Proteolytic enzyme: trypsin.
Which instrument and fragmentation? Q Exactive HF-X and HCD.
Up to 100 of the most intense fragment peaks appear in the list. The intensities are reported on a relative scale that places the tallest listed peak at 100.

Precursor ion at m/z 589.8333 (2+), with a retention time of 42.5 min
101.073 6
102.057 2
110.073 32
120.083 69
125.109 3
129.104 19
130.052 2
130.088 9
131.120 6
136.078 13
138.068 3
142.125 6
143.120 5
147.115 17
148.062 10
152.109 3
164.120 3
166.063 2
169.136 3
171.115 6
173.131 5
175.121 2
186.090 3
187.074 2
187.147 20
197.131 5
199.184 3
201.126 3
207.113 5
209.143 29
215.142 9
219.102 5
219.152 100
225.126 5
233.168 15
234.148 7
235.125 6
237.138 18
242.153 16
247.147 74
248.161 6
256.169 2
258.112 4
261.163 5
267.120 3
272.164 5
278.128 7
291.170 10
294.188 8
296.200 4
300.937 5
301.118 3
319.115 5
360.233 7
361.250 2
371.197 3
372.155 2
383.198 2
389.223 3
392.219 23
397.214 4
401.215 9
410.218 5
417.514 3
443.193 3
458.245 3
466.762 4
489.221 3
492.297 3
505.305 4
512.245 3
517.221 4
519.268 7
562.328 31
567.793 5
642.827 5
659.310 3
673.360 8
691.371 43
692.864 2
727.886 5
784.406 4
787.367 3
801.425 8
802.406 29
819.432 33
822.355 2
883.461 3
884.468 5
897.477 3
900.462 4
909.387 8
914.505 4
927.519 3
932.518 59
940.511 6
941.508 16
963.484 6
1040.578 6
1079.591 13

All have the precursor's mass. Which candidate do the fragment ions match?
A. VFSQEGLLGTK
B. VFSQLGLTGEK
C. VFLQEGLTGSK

Choice C, VFLQEGLTGSK.

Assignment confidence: 0.99
Explained peaks: {"147.115": "y1 +K", "234.148": "y2 +S", "291.170": "y3 +G", "392.219": "y4 +T", "505.305": "y5 +L", "562.328": "y6 +G", "691.371": "y7 +E", "819.432": "y8 +Q", "410.218": "y8(2+)", "932.518": "y9 +L", "466.762": "y9(2+)", "1079.591": "y10 +F", "247.147": "b2 +VF", "360.233": "b3 +L", "129.104": "y1-H2O", "130.088": "y1-NH3", "673.360": "y7-H2O", "801.425": "y8-H2O", "802.406": "y8-NH3", "401.215": "y8-H2O(2+)", "914.505": "y9-H2O", "458.245": "y9-NH3(2+)", "219.152": "a2", "143.120": "internal GL-CO", "171.115": "internal GL", "187.074": "internal EG", "187.147": "internal LT-CO", "197.131": "internal LT-H2O", "215.142": "internal LT", "233.168": "internal FL-CO", "242.153": "internal LQ", "258.112": "internal QE", "261.163": "internal FL", "272.164": "internal GLT", "371.197": "internal LQE", "389.223": "internal FLQ", "101.073": "Q immonium", "102.057": "E immonium", "120.083": "F immonium"}